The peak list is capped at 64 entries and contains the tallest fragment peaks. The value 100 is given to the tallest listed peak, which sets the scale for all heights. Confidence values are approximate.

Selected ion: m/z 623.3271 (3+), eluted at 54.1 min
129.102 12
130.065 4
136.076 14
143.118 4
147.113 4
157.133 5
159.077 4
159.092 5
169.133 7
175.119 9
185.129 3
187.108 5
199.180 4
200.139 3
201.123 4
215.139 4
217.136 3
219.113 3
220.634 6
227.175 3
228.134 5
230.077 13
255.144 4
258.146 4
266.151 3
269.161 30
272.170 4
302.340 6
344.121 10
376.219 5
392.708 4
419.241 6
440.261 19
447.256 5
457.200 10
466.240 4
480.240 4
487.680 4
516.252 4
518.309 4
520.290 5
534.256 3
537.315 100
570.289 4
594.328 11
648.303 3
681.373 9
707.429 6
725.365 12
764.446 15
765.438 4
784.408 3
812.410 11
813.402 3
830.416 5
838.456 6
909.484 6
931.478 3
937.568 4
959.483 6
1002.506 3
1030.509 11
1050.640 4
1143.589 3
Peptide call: LSRPDGWFALMFATQK - 90%
Modified residues: none; Molecular formula: C87H130N22O22S; Calculated mass: 1866.9451 Da; Error: +7.7 ppm; Backbone bonds with an ion: 9 of 15; Protein: Protein 21.1 (QR46_2841, A0A132NU16); Residues: 280-295; Protein's organism: Giardia duodenalis; Observed mass: 1866.959 Da; Order not fixed by the main ion series: L1-S2, R3-W7, T14-Q15
Peak annotations:
y1 +K 147.113
y3 +TQ 376.219
y4 +A 447.256
y5 +F 594.328
y6 +M 725.365
y7 +L 838.456
y8 +A 909.484
b2 +LS 201.123
b7 812.410
b8 +F 959.483
b8^2+ 480.240
b9 +A 1030.509
b10 +L 1143.589
y1-H2O 129.102
y2-NH3 258.146
a7 784.408
a8 931.478
imm(W) 159.092
Likely interfering peptide: DNNLLGTFDLGGIPPAPR, 3+, precursor 622.99. Ions: y1 175.119, b2 230.077, y2 272.170, b3 344.121, y4 440.261, b4 457.200, y5 537.315, b5 570.289, y8 764.446

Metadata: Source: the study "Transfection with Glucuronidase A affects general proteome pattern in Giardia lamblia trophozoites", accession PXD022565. Source species: Giardia duodenalis assemblage B. The peptides result from digestion with trypsin. Recorded with HCD fragmentation (instrument: Q Exactive HF).